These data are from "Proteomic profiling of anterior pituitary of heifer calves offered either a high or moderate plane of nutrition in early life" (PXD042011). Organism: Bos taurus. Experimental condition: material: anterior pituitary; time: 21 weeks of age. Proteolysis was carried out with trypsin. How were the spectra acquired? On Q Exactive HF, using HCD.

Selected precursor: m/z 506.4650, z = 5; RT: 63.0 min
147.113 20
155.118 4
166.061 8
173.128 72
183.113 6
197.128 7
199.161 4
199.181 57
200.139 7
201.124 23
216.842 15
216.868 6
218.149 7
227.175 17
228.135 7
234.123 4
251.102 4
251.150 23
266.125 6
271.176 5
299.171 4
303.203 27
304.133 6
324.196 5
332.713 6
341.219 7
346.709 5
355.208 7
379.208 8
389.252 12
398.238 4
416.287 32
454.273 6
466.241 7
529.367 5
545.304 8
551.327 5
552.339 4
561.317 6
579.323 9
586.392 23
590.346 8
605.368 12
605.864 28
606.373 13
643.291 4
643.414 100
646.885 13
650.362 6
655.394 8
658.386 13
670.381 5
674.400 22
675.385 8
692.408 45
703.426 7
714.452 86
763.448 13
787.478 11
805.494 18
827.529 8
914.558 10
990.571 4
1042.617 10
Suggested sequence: GPDELHYTYLDTFGRPVIVAHK
How sure: 60%
Neutral mass: 2527.289 Da
Labelled peaks:
- y1 +K, 147.113
- y3 +AH, 355.208
- y4 +V, 454.273
- y12++, 670.381
Probably co-isolated: LLIHQSLAGGIIGVK/3 at m/z 506.98, with b2 227.175, y3 303.203, y4 416.287, y5 529.367, y6 586.392, y7 643.414, b6 692.408, y8 714.452, b7 805.494, y9 827.529, b10 990.571